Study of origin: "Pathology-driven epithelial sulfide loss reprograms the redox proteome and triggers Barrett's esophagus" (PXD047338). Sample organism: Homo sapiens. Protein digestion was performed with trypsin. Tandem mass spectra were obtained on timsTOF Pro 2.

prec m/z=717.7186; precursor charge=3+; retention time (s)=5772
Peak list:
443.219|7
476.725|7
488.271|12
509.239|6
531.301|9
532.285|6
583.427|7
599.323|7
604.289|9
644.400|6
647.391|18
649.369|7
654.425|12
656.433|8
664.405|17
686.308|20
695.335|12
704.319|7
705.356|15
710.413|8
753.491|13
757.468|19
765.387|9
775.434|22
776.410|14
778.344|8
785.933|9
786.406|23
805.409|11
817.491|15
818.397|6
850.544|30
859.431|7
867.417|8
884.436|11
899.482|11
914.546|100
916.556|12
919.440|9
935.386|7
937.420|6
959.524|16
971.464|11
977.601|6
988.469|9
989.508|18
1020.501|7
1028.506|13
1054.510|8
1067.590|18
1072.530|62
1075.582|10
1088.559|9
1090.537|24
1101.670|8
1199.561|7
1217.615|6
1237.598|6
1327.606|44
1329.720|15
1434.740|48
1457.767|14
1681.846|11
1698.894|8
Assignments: 604.289 -> b6 | 647.391 -> y5 | 654.425 -> y6-CH4SO | 753.491 -> y7-CH4SO | 786.406 -> b8-H2O | 817.491 -> y7 | 850.544 -> y8-CH4SO | 914.546 -> y8 | 971.464 -> b10-H2O | 1072.530 -> b11-H2O | 1090.537 -> b11 | 1237.598 -> b12 | 1329.720 -> y12-H2O | 1698.894 -> b17-H2O
Likeliest peptide: TSTGKETVNATFPVAIVM(ox)LR (confidence 90%)
Monoisotopic mass: 2150.1405 Da | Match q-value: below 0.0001 | Protein match: Deoxyribose-phosphate aldolase (DERA, Q9Y315) | Organism: Homo sapiens